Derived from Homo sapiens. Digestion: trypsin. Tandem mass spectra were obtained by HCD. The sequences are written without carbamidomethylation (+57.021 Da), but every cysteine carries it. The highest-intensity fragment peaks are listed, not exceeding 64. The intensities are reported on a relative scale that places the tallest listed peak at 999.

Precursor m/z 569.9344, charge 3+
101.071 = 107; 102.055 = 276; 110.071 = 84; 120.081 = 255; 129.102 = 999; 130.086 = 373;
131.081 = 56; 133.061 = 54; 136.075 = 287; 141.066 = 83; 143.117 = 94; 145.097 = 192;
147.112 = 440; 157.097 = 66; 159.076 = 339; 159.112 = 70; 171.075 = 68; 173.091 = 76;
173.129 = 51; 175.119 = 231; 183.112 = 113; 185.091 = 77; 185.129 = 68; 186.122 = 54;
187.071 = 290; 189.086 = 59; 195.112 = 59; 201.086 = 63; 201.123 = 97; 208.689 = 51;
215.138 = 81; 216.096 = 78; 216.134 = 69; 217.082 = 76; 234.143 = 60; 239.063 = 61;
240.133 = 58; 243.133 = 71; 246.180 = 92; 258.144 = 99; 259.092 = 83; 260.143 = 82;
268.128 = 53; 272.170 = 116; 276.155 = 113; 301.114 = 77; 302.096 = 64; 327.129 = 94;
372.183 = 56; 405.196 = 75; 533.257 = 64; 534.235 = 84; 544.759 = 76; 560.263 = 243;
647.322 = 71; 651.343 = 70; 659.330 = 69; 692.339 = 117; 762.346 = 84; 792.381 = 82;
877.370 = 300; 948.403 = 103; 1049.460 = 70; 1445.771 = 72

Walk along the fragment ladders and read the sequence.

The precursor m/z of 569.9344 at charge 3+ translates to a neutral mass of 1706.781 Da.

Starting from water plus a proton (19.018), the y series reads from the C-terminus:
y1 147.112: +128.094 = K
y2 276.155: +129.043 = E
y3 405.196: +129.041 = E
y4 534.235: +129.039 = E
y5 647.322: +113.087 = L/I
y6 762.346: +115.024 = D
y7 877.370: +115.024 = D
y8 948.403: +71.033 = A
y9 1049.460: +101.057 = T
From: last y ion; to: whole peptide (MH+); difference: 658.33 = unidentified residues

From the N-terminus, the b series, with one proton (1.007) as its origin:
b2 216.134: +215.127 = perhaps K + S (order unknown)
b(n) 560.263: +344.129 = unidentified residues
b(n) 659.330: +99.067 = V

From these steps alone: <gap 215.127><gap 344.129>VTADDLEEEK. Mass does not tell L from I, so L stands for either.

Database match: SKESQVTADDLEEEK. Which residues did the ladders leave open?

215.127 Da is SK, whose residues add up to 215.127.
344.129 Da is ESQ, whose residues add up to 344.133.
Calculated mass 1706.785 Da; observed 1706.781 Da.

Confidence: very high, 99%
What each peak is: y1 147.112, y2 276.155, y3 405.196, y4 534.235, y5 647.322, y6 762.346, y7 877.370, y8 948.403, y9 1049.460, b2 216.134, b3++ 173.091, b5 560.263, b6 659.330, y1-H2O 129.102, y1-NH3 130.086, y2-H2O 258.144, b7-NH3++ 372.183, internal ADD 302.096, Imm-Q 101.071, Imm-E 102.055